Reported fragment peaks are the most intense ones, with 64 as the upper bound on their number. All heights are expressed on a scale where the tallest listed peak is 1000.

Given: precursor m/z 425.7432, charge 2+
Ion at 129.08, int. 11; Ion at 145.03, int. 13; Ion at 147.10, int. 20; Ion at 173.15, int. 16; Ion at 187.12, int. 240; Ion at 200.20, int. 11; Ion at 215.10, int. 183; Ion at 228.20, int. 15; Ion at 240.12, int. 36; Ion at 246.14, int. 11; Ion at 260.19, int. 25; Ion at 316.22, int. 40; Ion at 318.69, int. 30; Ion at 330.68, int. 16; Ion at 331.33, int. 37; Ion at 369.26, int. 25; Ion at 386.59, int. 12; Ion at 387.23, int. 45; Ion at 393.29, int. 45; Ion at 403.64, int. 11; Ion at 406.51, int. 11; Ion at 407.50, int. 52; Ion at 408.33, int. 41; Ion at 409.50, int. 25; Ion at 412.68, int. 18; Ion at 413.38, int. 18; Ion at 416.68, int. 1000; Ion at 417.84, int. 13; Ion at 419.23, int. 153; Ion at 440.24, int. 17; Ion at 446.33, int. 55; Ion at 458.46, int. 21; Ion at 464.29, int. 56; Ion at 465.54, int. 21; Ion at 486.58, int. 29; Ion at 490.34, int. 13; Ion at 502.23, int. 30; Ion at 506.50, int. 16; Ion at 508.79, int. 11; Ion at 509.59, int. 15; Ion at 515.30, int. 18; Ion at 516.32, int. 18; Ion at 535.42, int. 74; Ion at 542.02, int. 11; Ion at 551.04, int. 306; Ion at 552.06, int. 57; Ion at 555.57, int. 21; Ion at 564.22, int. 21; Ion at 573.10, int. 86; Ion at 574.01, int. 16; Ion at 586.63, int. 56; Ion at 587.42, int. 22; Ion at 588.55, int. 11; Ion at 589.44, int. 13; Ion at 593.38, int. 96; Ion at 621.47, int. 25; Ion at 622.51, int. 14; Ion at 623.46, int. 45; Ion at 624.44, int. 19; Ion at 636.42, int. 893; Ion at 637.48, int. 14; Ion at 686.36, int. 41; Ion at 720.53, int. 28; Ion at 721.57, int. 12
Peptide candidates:
  TITAAFAR: 0.98
Modified residues: none; Elemental formula: C38H63N11O11; Monoisotopic mass: 849.4709 Da; Precursor error: +1.2 ppm; Bond coverage: 4 of 7; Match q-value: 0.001; Measured neutral mass: 849.472 Da; Order not fixed by the main ion series: T1-I2, F6-R8
Ions assigned: {"393.29": "y3", "464.29": "y4", "535.42": "y5", "636.42": "y6", "318.69": "y6++", "215.10": "b2", "316.22": "b3", "387.23": "b4", "369.26": "b4-H2O", "187.12": "a2", "416.68": "parent-H2O++", "637.48": "y6 M+1"}

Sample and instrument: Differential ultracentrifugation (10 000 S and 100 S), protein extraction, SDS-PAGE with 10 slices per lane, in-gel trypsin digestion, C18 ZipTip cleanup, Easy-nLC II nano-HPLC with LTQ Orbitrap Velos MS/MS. Enzyme: trypsin. Instrument: LTQ Orbitrap Velos; fragmentation: CID. Fragment masses are of low resolution, good to about 0.5 m/z.